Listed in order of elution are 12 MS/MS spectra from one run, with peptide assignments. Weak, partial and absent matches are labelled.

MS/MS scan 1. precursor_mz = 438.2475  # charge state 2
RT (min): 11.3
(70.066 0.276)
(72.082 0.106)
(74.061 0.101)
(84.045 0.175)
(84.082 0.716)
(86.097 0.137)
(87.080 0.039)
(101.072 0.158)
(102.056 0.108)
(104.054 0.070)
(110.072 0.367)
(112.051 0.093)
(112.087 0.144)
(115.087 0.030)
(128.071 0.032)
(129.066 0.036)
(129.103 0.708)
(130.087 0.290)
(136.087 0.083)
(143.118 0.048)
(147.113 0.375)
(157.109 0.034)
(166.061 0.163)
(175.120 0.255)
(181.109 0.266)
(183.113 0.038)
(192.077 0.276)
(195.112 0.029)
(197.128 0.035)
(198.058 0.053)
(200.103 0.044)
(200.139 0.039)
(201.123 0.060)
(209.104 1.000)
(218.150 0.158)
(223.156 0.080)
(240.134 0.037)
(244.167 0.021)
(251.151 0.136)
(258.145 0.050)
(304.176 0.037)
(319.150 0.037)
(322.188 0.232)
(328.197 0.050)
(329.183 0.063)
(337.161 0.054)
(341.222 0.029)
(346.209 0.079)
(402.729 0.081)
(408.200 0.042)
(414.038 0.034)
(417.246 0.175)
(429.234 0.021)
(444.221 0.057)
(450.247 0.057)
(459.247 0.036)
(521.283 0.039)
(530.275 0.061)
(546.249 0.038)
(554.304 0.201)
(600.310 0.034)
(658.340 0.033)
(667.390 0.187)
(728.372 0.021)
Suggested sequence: AHLHAQAK [very strong]
Matched peaks: 147.11 = y1, 218.15 = y2, 346.21 = y3, 417.25 = y4, 554.30 = y5, 667.39 = y6, 402.73 = y7^2, 209.10 = b2, 322.19 = b3, 459.25 = b4, 658.34 = b6, 129.10 = y1-H2O, 130.09 = y1-NH3, 200.14 = y2-H2O, 201.12 = y2-NH3, 328.20 = y3-H2O, 329.18 = y3-NH3, 304.18 = b3-H2O, 181.11 = a2, 200.10 = internal-AQ, 223.16 = internal-HL-CO, 251.15 = internal-HL, 337.16 = internal-HAQ, 408.20 = internal-HAQA, 450.25 = internal-LHAQ, 84.05 = imm. Q-NH3, 84.08 = imm. K-NH3, 86.10 = imm. L/I, 101.07 = imm. Q, 110.07 = imm. H

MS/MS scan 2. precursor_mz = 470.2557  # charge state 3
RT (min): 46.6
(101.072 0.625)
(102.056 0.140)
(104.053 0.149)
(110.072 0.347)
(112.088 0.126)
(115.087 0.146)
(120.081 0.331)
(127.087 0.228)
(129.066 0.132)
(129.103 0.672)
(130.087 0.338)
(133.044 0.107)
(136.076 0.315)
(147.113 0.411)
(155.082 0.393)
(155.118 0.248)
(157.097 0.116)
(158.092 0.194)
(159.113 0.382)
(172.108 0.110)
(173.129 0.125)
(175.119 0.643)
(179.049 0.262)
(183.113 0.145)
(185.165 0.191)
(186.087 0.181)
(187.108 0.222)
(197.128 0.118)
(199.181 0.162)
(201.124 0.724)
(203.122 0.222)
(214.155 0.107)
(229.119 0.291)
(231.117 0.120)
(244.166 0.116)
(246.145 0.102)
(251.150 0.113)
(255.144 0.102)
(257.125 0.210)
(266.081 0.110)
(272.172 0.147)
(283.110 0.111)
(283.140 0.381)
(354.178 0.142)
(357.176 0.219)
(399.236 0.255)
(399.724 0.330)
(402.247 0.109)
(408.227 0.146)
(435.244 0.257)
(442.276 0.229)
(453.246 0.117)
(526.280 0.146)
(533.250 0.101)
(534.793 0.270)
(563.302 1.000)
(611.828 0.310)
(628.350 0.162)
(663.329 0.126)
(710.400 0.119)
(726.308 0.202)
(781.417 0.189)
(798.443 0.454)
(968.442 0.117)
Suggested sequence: VSPGQAAPAMARPR [very strong]
Matched peaks: 175.12 = y1, 272.17 = y2, 798.44 = y7, 399.72 = y7^2, 435.24 = y8^2, 534.79 = y10^2, 563.30 = y11^2, 611.83 = y12^2, 187.11 = b2, 158.09 = y1-NH3, 255.14 = y2-NH3, 781.42 = y7-NH3, 526.28 = y10-NH3^2, 159.11 = a2, 257.13 = internal-GQA, 283.14 = internal-PGQ, 354.18 = internal-PGQA, 101.07 = imm. Q, 104.05 = imm. M, 112.09 = imm. R-NH3

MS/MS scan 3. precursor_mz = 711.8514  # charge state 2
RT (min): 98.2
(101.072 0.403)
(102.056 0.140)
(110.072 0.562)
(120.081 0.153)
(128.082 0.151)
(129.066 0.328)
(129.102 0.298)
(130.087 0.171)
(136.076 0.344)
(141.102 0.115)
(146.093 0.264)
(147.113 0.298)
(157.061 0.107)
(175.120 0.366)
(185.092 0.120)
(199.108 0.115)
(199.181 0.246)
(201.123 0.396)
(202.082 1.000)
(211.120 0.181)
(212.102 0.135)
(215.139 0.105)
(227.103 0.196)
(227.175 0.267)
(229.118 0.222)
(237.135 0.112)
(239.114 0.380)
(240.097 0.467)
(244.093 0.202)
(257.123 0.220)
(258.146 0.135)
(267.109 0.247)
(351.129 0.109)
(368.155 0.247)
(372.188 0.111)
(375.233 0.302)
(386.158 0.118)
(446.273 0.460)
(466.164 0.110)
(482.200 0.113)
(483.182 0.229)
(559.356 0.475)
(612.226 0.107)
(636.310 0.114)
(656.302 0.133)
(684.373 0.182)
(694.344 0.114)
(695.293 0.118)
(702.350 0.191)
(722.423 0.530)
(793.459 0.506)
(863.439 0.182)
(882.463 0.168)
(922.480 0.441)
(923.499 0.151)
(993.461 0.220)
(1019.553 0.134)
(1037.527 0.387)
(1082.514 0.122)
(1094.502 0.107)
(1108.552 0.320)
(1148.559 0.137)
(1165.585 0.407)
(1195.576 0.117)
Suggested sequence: QQQDEAYLASLR as its M+1 isotope [strong]
Matched peaks: 175.12 = y1, 375.23 = y3, 446.27 = y4, 559.36 = y5, 722.42 = y6, 793.46 = y7, 1037.53 = y9, 1165.59 = y10, 257.12 = b2, 1148.56 = y10-NH3, 239.11 = b2-H2O, 240.10 = b2-NH3, 368.16 = b3-NH3, 482.20 = b4-H2O, 483.18 = b4-NH3, 612.23 = b5-NH3, 101.07 = a1, 702.35 = prec-H2O^2, 201.12 = internal-SL, 244.09 = internal-QD, 102.06 = imm. E, 136.08 = imm. Y

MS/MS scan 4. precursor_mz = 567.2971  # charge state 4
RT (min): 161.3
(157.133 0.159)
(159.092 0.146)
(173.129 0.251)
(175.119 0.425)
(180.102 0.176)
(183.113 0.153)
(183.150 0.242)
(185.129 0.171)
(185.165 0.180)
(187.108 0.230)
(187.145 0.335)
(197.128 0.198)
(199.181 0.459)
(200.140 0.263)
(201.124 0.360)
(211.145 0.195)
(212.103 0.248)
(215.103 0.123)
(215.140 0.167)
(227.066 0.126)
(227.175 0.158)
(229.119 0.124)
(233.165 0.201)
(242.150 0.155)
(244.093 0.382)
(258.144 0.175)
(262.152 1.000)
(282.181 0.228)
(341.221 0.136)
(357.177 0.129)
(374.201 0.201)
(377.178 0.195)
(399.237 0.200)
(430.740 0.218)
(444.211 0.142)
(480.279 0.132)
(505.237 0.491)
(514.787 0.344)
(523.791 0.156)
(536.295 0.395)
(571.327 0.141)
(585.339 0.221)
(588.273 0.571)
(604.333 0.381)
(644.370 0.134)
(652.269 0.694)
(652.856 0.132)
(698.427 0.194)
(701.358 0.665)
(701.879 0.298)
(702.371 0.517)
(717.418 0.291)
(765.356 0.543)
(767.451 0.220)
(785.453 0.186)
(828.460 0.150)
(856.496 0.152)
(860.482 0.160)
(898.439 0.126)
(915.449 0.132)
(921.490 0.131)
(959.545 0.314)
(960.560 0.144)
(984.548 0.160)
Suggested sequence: ELRHPNIVSLQDVLM(+15.99)QDSR [very strong]
Matched peaks: 175.12 = y1, 262.15 = y2, 377.18 = y3, 505.24 = y4, 652.27 = y5, 765.36 = y6, 399.24 = b3, 536.30 = b4, 374.20 = b6^2, 860.48 = b7, 430.74 = b7^2, 959.55 = b8, 480.28 = b8^2, 523.79 = b9^2, 644.37 = b11^2, 701.88 = b12^2, 588.27 = y5-CH4SO, 701.36 = y6-CH4SO, 915.45 = y8-CH4SO, 514.79 = b9-H2O^2, 571.33 = b10-H2O^2, 215.14 = a2, 357.18 = internal-LQD, 444.21 = internal-SLQD

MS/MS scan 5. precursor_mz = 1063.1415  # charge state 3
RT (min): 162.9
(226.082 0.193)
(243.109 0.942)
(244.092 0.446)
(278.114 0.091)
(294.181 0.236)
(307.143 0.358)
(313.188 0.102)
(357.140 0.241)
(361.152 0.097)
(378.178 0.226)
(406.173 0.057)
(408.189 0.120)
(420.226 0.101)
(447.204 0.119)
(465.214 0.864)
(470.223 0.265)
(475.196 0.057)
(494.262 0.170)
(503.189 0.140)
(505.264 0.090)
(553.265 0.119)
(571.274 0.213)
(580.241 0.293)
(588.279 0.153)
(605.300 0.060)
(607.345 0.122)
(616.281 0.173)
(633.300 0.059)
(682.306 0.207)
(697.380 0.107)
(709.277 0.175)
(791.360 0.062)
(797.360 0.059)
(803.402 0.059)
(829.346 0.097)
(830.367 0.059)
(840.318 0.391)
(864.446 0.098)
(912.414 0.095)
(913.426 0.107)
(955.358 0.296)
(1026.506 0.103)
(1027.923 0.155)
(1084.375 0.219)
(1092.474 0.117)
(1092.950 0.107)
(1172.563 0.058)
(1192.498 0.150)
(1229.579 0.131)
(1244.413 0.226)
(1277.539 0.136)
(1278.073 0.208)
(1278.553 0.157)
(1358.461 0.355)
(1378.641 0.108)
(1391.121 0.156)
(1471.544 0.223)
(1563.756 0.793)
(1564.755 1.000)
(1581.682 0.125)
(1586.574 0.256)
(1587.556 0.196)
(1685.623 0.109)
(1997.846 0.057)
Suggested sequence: NAGYGGLGLSIEGPSKVDINC(+57.02)EDMEDGTC(+57.02)K as its M+1 isotope [strong]
Matched peaks: 307.14 = y2, 408.19 = y3, 465.21 = y4, 580.24 = y5, 709.28 = y6, 840.32 = y7, 955.36 = y8, 1084.38 = y9, 1244.41 = y10, 1358.46 = y11, 1471.54 = y12, 1586.57 = y13, 1685.62 = y14, 1997.85 = y17, 1027.92 = y18^2, 1192.50 = y21^2, 1277.54 = y23^2, 1391.12 = y26^2, 243.11 = b3, 406.17 = b4, 633.30 = b7, 803.40 = b9, 447.20 = y4-H2O, 226.08 = b3-NH3, 503.19 = b6-NH3, 616.28 = b7-NH3, 1172.56 = b13-NH3, 378.18 = a4, 605.30 = a7, 278.11 = internal-GYG, 313.19 = internal-PSK

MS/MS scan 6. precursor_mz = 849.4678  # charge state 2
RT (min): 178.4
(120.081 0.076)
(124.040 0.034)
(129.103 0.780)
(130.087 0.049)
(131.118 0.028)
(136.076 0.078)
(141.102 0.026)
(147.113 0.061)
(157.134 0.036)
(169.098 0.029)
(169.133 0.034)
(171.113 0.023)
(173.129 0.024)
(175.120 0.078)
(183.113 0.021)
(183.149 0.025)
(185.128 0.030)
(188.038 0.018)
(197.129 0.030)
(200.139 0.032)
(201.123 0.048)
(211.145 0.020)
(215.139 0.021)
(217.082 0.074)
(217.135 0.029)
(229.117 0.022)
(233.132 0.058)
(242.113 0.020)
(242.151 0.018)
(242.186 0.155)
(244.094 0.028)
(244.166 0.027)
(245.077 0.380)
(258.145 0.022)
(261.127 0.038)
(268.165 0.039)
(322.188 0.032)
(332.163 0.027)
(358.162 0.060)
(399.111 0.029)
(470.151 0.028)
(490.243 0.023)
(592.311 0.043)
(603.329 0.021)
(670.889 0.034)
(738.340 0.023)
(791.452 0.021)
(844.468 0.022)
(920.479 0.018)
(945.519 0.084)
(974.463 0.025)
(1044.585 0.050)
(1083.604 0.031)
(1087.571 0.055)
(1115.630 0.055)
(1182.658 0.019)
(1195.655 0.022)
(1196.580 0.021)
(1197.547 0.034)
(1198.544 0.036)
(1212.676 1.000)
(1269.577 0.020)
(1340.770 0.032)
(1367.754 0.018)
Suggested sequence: DELKPAVTQLLWER [very strong]
Matched peaks: 175.12 = y1, 490.24 = y3, 603.33 = y4, 844.47 = y6, 945.52 = y7, 1044.59 = y8, 1115.63 = y9, 1212.68 = y10, 1340.77 = y11, 670.89 = y11^2, 245.08 = b2, 358.16 = b3, 1195.66 = y10-NH3, 217.08 = a2, 141.10 = internal-PA-CO, 169.10 = internal-PA, 171.11 = internal-AV, 173.13 = internal-VT-CO, 183.11 = internal-VT-H2O, 201.12 = internal-VT, 242.15 = internal-QL, 242.19 = internal-LK, 268.17 = internal-PAV

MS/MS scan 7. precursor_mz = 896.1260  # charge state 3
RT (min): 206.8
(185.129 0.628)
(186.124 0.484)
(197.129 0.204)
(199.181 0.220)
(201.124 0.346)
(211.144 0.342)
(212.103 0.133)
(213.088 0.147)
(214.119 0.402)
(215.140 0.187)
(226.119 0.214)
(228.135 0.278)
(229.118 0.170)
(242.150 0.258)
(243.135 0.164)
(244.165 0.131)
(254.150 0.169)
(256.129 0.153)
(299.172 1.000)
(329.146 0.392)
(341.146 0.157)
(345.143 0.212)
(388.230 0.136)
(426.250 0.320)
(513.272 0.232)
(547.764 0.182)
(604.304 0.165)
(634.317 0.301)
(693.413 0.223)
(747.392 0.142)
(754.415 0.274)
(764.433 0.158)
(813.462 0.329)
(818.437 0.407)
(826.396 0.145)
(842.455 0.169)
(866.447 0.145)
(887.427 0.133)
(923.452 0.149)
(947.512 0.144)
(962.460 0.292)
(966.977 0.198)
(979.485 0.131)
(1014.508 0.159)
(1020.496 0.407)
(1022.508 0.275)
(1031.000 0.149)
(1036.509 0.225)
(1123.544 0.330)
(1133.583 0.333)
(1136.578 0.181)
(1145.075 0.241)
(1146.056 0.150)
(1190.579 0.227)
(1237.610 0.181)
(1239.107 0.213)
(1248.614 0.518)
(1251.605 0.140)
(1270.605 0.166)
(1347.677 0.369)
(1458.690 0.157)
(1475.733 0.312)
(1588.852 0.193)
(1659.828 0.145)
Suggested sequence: AINVDLQSDAALQVDISDALSERDK [very strong]
Matched peaks: 634.32 = y5, 747.39 = y6, 818.44 = y7, 1020.50 = y9, 1133.58 = y10, 1248.61 = y11, 1347.68 = y12, 1475.73 = y13, 1659.83 = y15, 923.45 = y17^2, 966.98 = y18^2, 1031.00 = y19^2, 1145.08 = y21^2, 1251.61 = y23^2, 185.13 = b2, 299.17 = b3, 513.27 = b5, 754.42 = b7, 1270.61 = b24^2, 1458.69 = y13-NH3, 1022.51 = y19-NH3^2, 186.12 = internal-NV-CO, 201.12 = internal-IS, 214.12 = internal-NV, 228.14 = internal-IN, 229.12 = internal-DL, 242.15 = internal-LQ, 329.15 = internal-NVD, 345.14 = internal-SDAA

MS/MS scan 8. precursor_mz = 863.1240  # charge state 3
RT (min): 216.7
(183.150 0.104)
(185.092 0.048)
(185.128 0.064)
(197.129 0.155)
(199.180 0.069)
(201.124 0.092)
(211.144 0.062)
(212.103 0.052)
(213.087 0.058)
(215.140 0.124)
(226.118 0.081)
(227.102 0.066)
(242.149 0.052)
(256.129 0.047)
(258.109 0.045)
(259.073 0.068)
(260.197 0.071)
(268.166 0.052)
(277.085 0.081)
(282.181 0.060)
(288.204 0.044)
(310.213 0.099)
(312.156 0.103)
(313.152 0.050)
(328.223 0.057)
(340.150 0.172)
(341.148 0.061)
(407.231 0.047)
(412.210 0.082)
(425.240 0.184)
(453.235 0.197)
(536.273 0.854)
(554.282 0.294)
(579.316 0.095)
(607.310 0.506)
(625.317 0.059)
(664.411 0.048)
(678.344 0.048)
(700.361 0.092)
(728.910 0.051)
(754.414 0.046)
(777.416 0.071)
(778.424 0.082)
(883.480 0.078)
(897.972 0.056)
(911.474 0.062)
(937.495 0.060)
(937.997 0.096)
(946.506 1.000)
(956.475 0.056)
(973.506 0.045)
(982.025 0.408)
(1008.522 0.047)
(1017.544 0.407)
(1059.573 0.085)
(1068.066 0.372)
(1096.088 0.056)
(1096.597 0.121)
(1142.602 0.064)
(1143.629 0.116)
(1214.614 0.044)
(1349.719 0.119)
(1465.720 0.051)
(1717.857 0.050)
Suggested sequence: (-17.03)-QDLLTAAPASEIAEGLNLHTIRDR [strong]
Matched peaks: 754.41 = y13^2, 897.97 = y16^2, 946.51 = y17^2, 982.03 = y18^2, 1017.54 = y19^2, 1068.07 = y20^2, 340.15 = b3, 453.24 = b4, 554.28 = b5, 625.32 = b6, 937.50 = y17-H2O^2, 938.00 = y17-NH3^2, 973.51 = y18-NH3^2, 1008.52 = y19-H2O^2, 536.27 = b5-H2O, 607.31 = b6-H2O, 678.34 = b7-H2O, 312.16 = a3, 425.24 = a4, 185.13 = internal-IA, 197.13 = internal-LT-H2O, 215.14 = internal-LT, 256.13 = internal-PAS, 258.11 = internal-AEG, 310.21 = internal-LLT-H2O, 328.22 = internal-LLT

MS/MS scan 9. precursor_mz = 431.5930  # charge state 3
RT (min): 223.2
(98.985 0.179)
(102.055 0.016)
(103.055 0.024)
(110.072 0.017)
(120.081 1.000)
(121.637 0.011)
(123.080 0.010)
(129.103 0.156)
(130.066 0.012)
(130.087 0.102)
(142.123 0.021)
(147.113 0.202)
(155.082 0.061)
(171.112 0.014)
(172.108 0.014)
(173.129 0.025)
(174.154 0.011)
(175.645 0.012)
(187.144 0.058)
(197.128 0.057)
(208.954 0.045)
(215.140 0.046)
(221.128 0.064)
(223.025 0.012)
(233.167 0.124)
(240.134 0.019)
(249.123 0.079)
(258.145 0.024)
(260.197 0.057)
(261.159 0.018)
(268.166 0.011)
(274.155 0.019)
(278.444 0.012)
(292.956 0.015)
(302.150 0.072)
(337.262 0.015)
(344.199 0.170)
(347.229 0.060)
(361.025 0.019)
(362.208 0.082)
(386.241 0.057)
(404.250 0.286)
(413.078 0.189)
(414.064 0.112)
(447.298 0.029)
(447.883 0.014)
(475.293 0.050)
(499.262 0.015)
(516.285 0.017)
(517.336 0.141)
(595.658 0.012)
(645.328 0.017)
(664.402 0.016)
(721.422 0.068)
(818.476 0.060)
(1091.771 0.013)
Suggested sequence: LTFIPGFIGSLK [very strong]
Matched peaks: 147.11 = y1, 260.20 = y2, 347.23 = y3, 404.25 = y4, 517.34 = y5, 664.40 = y6, 721.42 = y7, 818.48 = y8, 215.14 = b2, 362.21 = b3, 475.29 = b4, 129.10 = y1-H2O, 130.09 = y1-NH3, 386.24 = y4-H2O, 197.13 = b2-H2O, 344.20 = b3-H2O, 187.14 = a2, 447.30 = a4, 155.08 = internal-PG, 171.11 = internal-IG, 221.13 = internal-TF-CO, 233.17 = internal-FI-CO, 240.13 = internal-IGS-H2O, 249.12 = internal-TF, 258.15 = internal-IGS, 261.16 = internal-FI, 268.17 = internal-IPG, 302.15 = internal-PGF, 120.08 = imm. F

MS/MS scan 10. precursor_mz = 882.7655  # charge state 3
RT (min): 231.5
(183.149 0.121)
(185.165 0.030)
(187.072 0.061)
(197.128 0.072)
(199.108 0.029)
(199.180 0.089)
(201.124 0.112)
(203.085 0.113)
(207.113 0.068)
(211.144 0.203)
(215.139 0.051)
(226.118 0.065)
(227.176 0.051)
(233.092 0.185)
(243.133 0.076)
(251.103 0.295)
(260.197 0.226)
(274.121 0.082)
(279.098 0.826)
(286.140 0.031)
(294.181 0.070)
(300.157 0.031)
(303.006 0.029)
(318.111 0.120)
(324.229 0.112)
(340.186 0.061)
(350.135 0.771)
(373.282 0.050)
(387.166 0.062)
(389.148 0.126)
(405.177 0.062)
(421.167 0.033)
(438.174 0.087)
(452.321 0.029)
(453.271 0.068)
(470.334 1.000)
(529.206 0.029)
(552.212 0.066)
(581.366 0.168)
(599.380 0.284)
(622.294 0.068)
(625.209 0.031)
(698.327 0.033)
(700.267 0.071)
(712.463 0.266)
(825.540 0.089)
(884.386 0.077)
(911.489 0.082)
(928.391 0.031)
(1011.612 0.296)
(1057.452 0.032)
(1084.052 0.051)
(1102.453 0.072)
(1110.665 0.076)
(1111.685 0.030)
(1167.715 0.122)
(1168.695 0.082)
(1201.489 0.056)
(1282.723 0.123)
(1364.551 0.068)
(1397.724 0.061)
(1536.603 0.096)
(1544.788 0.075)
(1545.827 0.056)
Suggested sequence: YDAMALGNHEFDN(+0.98)GVEGLIEPLLK [very strong]
Matched peaks: 260.20 = y2, 373.28 = y3, 470.33 = y4, 599.38 = y5, 712.46 = y6, 825.54 = y7, 1011.61 = y9, 1110.67 = y10, 1167.72 = y11, 1282.72 = y12, 279.10 = b2, 350.14 = b3, 552.21 = b5, 1102.45 = b10, 1364.55 = b12, 1536.60 = b14, 452.32 = y4-H2O, 581.37 = y5-H2O, 251.10 = a2, 183.15 = internal-PL-CO, 187.07 = internal-DA, 199.18 = internal-LI-CO, 203.09 = internal-AM, 211.14 = internal-PL, 215.14 = internal-IE-CO, 227.18 = internal-LI, 243.13 = internal-IE, 274.12 = internal-AMA, 286.14 = internal-GVE, 300.16 = internal-EGL, 318.11 = internal-DAM, 324.23 = internal-PLL, 340.19 = internal-IEP, 389.15 = internal-DAMA, 438.17 = internal-GNHE, 453.27 = internal-LIEP, 529.21 = internal-HEFD

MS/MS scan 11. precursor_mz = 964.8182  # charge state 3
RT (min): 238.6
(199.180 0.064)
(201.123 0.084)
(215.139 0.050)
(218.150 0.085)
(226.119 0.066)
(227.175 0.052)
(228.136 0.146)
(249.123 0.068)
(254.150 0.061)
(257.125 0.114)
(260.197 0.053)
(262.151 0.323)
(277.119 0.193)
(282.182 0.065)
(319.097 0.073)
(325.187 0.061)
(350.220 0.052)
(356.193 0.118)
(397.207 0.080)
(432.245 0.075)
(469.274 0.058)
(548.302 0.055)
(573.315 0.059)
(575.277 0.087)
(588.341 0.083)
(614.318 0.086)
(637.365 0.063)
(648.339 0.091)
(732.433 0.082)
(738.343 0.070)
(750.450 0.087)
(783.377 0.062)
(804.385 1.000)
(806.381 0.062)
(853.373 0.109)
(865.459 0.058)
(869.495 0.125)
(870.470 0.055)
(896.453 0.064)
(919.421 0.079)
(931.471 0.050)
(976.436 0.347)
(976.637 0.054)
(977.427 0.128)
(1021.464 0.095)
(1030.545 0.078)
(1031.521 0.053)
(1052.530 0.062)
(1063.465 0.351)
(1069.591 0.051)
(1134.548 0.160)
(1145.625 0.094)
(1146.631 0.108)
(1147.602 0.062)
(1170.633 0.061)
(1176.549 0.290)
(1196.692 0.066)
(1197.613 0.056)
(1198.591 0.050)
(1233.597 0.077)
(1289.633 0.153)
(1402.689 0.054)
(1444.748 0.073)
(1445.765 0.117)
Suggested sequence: FEINAYDPAIVQQLILSGDPSSGVDSR as its M+1 isotope [weak]; else FEINAYDPAIVQ(+0.98)QLILSGDPSSGVDSR [very weak]; else FEINAYDPAIVQQ(+0.98)LILSGDPSSGVDSR [very weak]
Matched peaks (first sequence): 262.15 = y2, 804.39 = y8, 919.42 = y9, 976.44 = y10, 1063.47 = y11, 1176.55 = y12, 1289.63 = y13, 277.12 = b2, 575.28 = b5, 738.34 = b6, 853.37 = b7, 1021.46 = b9, 1134.55 = b10, 249.12 = a2, 199.18 = internal-LI-CO, 201.12 = internal-LS, 227.18 = internal-LI, 228.14 = internal-IN, 257.13 = internal-QQ, 282.18 = internal-PAI, 356.19 = internal-VQQ, 397.21 = internal-DPAI, 469.27 = internal-IVQQ, 637.37 = internal-PAIVQQ

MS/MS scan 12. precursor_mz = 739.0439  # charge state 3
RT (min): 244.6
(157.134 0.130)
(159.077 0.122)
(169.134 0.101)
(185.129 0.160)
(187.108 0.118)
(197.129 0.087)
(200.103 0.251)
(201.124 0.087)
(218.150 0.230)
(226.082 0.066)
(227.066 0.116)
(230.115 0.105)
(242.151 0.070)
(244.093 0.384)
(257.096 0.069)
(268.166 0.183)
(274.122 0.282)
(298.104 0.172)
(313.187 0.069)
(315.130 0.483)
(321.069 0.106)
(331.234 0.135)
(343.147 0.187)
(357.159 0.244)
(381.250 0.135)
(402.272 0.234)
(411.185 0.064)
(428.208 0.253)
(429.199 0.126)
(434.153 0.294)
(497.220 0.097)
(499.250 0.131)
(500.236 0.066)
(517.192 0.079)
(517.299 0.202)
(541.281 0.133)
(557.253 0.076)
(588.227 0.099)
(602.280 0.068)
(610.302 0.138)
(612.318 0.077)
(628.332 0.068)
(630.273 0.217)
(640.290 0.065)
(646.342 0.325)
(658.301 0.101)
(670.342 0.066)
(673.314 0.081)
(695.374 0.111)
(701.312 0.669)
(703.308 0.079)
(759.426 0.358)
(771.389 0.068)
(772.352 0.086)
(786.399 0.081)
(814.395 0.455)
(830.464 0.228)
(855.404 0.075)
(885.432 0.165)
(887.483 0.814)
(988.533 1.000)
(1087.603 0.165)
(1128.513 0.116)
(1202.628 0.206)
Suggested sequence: LC(+57.02)C(+57.02)PVALAQDVTGALEDALAK [very strong]
Matched peaks: 218.15 = y2, 331.23 = y3, 402.27 = y4, 517.30 = y5, 646.34 = y6, 759.43 = y7, 830.46 = y8, 887.48 = y9, 988.53 = y10, 1087.60 = y11, 1202.63 = y12, 274.12 = b2, 434.15 = b3, 630.27 = b5, 701.31 = b6, 814.40 = b7, 885.43 = b8, 1128.51 = b10, 201.12 = y2-NH3, 628.33 = y6-H2O, 602.28 = a5, 673.31 = a6, 786.40 = a7, 157.13 = internal-AL-CO, 159.08 = internal-TG, 169.13 = internal-PV-CO, 185.13 = internal-AL, 197.13 = internal-PV, 200.10 = internal-AQ, 230.12 = internal-TGA, 242.15 = internal-GAL, 244.09 = internal-QD, 268.17 = internal-PVA, 313.19 = internal-LAQ, 315.13 = internal-AQD, 321.07 = internal-C(+57.02)C(+57.02), 357.16 = internal-C(+57.02)PV, 381.25 = internal-PVAL, 429.20 = internal-ALED, 517.19 = internal-C(+57.02)C(+57.02)PV

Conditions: Species sampled: Homo sapiens. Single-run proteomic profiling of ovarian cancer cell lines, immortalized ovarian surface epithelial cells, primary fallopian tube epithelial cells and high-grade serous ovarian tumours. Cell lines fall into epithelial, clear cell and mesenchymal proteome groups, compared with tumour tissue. Enzymatic digestion was performed using trypsin. Fragmented by HCD.